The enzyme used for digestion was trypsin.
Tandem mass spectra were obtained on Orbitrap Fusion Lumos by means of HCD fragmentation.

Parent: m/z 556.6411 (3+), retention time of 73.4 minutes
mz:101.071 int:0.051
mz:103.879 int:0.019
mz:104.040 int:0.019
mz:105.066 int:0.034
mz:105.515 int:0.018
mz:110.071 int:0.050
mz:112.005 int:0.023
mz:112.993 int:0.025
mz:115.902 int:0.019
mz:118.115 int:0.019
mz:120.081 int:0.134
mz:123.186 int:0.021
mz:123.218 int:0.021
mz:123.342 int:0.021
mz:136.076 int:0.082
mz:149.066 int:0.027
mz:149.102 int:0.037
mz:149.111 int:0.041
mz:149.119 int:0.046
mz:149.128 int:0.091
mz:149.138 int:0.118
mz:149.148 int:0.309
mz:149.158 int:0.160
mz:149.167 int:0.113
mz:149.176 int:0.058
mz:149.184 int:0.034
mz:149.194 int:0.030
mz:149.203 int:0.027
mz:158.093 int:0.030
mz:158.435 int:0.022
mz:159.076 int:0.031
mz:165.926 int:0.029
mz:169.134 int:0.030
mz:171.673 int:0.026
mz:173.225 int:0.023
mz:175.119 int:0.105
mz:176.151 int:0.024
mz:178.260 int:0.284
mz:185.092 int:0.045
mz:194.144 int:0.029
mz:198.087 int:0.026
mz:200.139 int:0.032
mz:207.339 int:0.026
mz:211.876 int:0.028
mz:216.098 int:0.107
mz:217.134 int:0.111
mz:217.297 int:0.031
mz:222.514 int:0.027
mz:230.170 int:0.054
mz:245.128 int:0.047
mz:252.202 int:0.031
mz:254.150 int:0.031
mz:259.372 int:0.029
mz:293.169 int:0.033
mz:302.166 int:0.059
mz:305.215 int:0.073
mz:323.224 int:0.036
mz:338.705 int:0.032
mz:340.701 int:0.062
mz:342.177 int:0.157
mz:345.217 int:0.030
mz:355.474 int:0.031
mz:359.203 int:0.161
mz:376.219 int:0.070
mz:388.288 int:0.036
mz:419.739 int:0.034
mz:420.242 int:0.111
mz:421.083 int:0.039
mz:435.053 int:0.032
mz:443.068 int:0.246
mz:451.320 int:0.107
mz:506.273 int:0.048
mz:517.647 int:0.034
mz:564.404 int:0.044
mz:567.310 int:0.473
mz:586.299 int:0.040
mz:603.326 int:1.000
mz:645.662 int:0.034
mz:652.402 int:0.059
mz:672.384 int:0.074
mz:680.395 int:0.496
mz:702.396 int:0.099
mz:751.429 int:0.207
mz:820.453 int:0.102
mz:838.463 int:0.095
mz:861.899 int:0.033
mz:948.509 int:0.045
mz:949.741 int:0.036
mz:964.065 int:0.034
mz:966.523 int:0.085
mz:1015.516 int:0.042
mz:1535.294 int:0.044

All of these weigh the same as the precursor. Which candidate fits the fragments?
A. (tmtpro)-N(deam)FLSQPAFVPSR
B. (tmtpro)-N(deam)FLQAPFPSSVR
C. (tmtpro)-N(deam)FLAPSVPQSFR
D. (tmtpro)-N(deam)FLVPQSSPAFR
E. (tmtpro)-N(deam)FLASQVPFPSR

E, i.e. (tmtpro)-N(deam)FLASQVPFPSR.

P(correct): 0.99
Peak assignments: 101.071: imm Q, 120.081: imm F, 158.093: y1-NH3, 159.076: int. AS, 175.119: y1, 185.092: int. PS, 198.087: int. SQ-H2O, 216.098: int. SQ, 217.134: int. PF-CO, 245.128: int. PF, 302.166: y5^2+, 305.215: cleaved tag, 342.177: y3-NH3, 359.203: y3, 420.242: b1, 506.273: y4, 567.310: b2, 586.299: y5-NH3, 603.326: y5, 652.402: a3, 680.395: b3, 702.396: y6, 751.429: b4, 820.453: b5-H2O, 838.463: b5, 948.509: b6-H2O, 966.523: b6